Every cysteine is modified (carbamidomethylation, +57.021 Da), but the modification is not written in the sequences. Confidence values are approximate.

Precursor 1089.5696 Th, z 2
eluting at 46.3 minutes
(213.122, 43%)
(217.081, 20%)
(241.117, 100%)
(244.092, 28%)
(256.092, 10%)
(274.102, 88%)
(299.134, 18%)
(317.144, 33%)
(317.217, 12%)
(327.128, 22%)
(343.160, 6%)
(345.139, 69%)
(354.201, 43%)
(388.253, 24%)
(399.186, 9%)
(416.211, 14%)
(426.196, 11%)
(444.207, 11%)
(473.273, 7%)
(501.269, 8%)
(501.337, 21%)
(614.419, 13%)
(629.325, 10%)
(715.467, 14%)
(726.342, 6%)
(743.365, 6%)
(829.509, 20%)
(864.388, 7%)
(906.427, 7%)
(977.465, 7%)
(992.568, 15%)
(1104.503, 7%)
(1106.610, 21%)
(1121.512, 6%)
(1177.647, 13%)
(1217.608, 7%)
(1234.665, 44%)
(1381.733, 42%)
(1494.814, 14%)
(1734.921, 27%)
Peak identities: y3 +GIK at 317.217 | y4 +A at 388.253 | y5 +L at 501.337 | y6 +L at 614.419 | y7 +T at 715.467 | y8 +N at 829.509 | y9 +Y at 992.568 | y10 +N at 1106.610 | y11 +A at 1177.647 | y12 +G at 1234.665 | y13 +F at 1381.733 | y14 +I at 1494.814 | y16 +PE(+14.02) at 1734.921 | b2 +TD at 217.081 | b3 +G at 274.102 | b4 +A at 345.139 | b5 +V at 444.207 | b3-H2O at 256.092 | b4-H2O at 327.128 | b5-H2O at 426.196 | a4 at 317.144 | a5 at 416.211 | internal PE(+14.02)-CO at 213.122 | internal PE(+14.02) at 241.117 | internal DGA at 244.092 | internal DGAV at 343.160 | internal PE(+14.02)I at 354.201 | internal PE(+14.02)IF at 501.269 | internal PE(+14.02)IFGA at 629.325
Best match: TDGAVPE(+14.02)IFGANYNTLLAGIK
Confidence: 0.90
Modifications: methylation on E7; Formula: C99H156N24O31; From protein: SusC-like TonB-dependent receptor (Fjoh_4814, A5FAF5); Position in protein: 270-290; Order taken from the database: T1-D2, P6-E7, G19-K21

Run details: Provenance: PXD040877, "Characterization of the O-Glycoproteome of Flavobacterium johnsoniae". In terms of species, the sample is from Flavobacterium johnsoniae UW101. Experimental condition: strain: UW101; material: soluble fraction; extract: SDS-PAGE gel bands, trypsin digest. Digestion protease: trypsin. MS/MS acquired on Orbitrap Fusion Lumos.